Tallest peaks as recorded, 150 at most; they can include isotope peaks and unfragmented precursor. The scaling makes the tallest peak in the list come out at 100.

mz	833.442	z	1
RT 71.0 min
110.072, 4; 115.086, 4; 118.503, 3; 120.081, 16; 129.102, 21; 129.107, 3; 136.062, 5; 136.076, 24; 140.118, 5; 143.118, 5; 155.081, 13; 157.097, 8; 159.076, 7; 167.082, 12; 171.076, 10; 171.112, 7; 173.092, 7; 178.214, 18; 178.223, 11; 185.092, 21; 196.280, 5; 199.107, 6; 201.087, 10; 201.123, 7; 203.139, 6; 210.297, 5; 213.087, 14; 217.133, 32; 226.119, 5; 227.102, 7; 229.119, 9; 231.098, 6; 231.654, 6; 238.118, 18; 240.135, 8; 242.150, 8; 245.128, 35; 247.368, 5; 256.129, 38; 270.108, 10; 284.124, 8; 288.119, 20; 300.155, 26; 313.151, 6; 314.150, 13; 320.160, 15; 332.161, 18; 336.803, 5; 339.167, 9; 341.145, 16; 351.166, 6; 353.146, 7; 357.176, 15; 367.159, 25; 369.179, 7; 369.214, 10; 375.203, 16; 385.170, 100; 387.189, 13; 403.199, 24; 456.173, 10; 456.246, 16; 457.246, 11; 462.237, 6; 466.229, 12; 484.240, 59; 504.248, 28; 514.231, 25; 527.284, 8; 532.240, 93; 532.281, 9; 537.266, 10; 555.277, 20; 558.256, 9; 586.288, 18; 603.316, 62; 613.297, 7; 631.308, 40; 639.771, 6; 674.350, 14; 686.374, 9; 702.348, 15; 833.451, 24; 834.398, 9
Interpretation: FPSAEVAL, firm, 99%
Mods: none; Elemental formula: C39H60N8O12; Share of listed intensity explained: 56%; Cleavages seen: 7 of 7; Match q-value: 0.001
Explained peaks: 120.081 [immonium F]; 203.139 [y(2)]; 217.133 [a(2)]; 238.118 [int PSA-H2O]; 245.128 [b(2)]; 256.129 [int PSA]; 270.108 [int SAE-H2O]; 288.119 [int SAE]; 300.155 [int AEV]; 332.161 [b(3)]; 375.203 [a(4)]; 385.170 [int PSAE]; 387.189 [int SAEV]; 403.199 [b(4)]; 484.240 [int PSAEV]; 504.248 [a(5)]; 514.231 [b(5)-H2O]; 532.240 [b(5)]; 555.277 [int PSAEVA]; 603.316 [a(6)]; 613.297 [b(6)-H2O]; 631.308 [b(6)]; 674.350 [a(7)]; 686.374 [y(7)]; 702.348 [b(7)]

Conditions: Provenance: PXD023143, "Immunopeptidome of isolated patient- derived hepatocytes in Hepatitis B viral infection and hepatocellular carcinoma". Sampled organism(s): Homo sapiens. Sample details: extract: HLA-I bound peptides (immunoprecipitation). There was no protease digestion in this experiment. Run on Orbitrap Fusion Lumos, fragmented with HCD.